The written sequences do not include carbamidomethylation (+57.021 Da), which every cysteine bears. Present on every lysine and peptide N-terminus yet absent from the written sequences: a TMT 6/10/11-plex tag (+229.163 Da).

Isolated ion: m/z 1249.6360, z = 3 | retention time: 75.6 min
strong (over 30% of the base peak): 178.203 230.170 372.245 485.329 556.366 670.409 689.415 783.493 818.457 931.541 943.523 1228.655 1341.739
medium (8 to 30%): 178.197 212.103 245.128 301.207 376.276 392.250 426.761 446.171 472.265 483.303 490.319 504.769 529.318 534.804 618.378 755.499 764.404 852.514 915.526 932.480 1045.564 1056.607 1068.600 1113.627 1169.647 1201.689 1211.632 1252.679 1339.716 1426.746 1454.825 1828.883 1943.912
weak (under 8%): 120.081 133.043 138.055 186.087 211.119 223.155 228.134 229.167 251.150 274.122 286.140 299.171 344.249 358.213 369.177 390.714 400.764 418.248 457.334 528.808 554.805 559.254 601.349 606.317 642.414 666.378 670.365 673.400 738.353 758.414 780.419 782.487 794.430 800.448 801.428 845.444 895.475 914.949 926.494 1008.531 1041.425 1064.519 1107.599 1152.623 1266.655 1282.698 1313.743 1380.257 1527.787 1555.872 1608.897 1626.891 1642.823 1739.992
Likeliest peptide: AAIANLCIGDLITAIDGEDTSSM(ox)THLEAQNK
Confidence: 99%
Chemical formula: C152[13C]8H266N40[15N]2O56S2; Calculated monoisotopic mass: 3745.8908 Da; Precursor mass error: -1.2 ppm; Matched intensity: 70%; Backbone bonds with an ion: 22 of 30; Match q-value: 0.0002; Protein: PDZ and LIM domain protein 1 (Pdlim1, O70400); Location: 39-69; Residues whose order the peaks leave open: A14-I15, D16-M23
Explained peaks: immonium C(cam) 133.043, AN internal 186.087, HL-CO internal 223.155, NL internal 228.134, intact tag 230.170, HL internal 251.150, LC internal 274.122, IGD internal 286.140, IAN internal 299.171, b1 301.207, a2 344.249, b2 372.245, y1 376.276, CIGD internal 446.171, a3 457.334, b3 485.329, y2 490.319, y7++ 534.804, b4 556.366, y3-NH3 601.349, y3 618.378, a5 642.414, b5 670.409, y4 689.415, a6 755.499, b6 783.493, y5-H2O 800.448, y5-NH3 801.428, y5 818.457, a7 915.526, b7-NH3 926.494, y6 931.541, b7 943.523, b8 1056.607, y7 1068.600, b9 1113.627, y8-NH3 1152.623, y8 1169.647, b10-NH3 1211.632, b10 1228.655, y9-CH4SO 1252.679, a11 1313.743, y10-CH4SO 1339.716, b11 1341.739, y11-CH4SO 1426.746, b12 1454.825, y12-CH4SO 1527.787, b13 1555.872, b14-H2O 1608.897, y13-CH4SO 1642.823, b15 1739.992, y15-CH4SO 1828.883, y16-CH4SO 1943.912

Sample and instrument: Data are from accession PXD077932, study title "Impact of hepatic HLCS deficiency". Species: Mus musculus. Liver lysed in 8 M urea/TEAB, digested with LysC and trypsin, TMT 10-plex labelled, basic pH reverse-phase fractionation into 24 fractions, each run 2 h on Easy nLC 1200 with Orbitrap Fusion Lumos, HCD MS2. The sample: run type: fraction series; material: liver; genotype: Hlcs floxed; time: 24 h fasted; tmt mix: eGFP-injected control and iCre-injected Hlcs liver knockout; fraction: 7. enzyme=trypsin. Data were collected with HCD fragmentation on Orbitrap Fusion Lumos.